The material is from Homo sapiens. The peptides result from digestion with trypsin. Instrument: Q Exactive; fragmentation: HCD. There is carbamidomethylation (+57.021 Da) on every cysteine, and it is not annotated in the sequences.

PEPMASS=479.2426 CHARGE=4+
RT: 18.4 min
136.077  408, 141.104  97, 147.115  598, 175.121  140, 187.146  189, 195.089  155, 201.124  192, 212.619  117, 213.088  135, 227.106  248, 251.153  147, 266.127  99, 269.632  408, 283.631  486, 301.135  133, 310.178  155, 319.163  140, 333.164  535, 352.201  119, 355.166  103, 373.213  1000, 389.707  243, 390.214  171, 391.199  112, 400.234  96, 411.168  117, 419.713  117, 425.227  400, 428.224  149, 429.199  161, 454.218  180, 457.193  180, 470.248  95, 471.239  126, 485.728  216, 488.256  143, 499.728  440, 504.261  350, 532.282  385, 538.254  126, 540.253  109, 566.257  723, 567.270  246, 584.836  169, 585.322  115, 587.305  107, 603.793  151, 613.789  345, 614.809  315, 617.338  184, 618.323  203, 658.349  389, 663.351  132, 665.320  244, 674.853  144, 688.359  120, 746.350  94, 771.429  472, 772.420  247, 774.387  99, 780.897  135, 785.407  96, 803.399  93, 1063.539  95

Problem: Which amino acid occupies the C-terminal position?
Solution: Lysine, i.e. K.

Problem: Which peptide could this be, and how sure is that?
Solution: HQHHLQGCLDALGHYK, high

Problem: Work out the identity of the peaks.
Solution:
ion	m/z
y1+	147.115
b8++	499.728
Imm-Y	136.077
y4+	504.261
b10++	613.789
y10++	567.270
y5+	617.338
y2+	310.178
int. LGHY	471.239
b7++	419.713
b6++	391.199
b4+	540.253
b2+	266.127
y7-H2O+	785.407
y7+	803.399

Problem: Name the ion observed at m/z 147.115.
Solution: m/z 147.115: y1+, the last residue (K), charge 1+.

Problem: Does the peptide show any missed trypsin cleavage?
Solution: Count: 0.

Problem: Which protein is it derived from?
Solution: 5-taurinomethyluridine-[tRNA] synthase subunit GTPB3, mitochondrial (GTPBP3, Q969Y2), residues 434 to 449.

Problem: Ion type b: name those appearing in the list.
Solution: b2, b4, b6, b7, b8 and b10.